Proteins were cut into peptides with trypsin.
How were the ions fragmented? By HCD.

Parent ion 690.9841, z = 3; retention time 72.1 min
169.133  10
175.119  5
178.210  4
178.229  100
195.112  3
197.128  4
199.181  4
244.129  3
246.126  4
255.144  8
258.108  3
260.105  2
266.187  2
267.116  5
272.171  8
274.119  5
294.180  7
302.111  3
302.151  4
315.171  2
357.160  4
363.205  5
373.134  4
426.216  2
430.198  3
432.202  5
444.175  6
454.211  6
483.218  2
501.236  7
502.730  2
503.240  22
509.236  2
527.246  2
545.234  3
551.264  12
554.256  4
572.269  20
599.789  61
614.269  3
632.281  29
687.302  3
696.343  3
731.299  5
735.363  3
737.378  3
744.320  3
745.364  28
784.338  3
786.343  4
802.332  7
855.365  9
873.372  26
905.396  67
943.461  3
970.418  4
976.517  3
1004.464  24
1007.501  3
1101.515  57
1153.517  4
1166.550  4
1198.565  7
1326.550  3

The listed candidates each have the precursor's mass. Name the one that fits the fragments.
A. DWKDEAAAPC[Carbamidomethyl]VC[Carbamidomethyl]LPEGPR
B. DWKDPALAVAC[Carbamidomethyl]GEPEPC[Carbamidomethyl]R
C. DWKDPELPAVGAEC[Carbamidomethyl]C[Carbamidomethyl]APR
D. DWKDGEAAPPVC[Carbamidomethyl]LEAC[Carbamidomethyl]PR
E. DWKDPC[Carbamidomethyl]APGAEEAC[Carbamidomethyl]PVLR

Answer: D, DWKDGEAAPPVC[Carbamidomethyl]LEAC[Carbamidomethyl]PR.

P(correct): 99%
Fragment matches:
y(7): 905.396
y(10)++: 599.789
y(9): 1101.515
y(5): 632.281
y(6): 745.364
b(8): 873.372
y(8): 1004.464
y(4): 503.240
y(9)++: 551.264
internal PV-CO: 169.133
b(8)-H2O: 855.365
y(2)-NH3: 255.144
y(2): 272.171
internal PPV: 294.180
y(10): 1198.565
b(7): 802.332
internal PPVC[Carbamidomethyl]: 454.211
a(2): 274.119
y(3): 432.202
b(6): 731.299
y(1): 175.119
internal PVC[Carbamidomethyl]: 357.160
internal DGEA: 373.134
internal PV: 197.128
b(11): 1166.550
b(9): 970.418
internal PP: 195.112
internal KD: 244.129
b(4): 545.234
b(2): 302.111
internal GEA: 258.108
y(5)-H2O: 614.269
y(8)++: 502.730
internal VC[Carbamidomethyl]: 260.105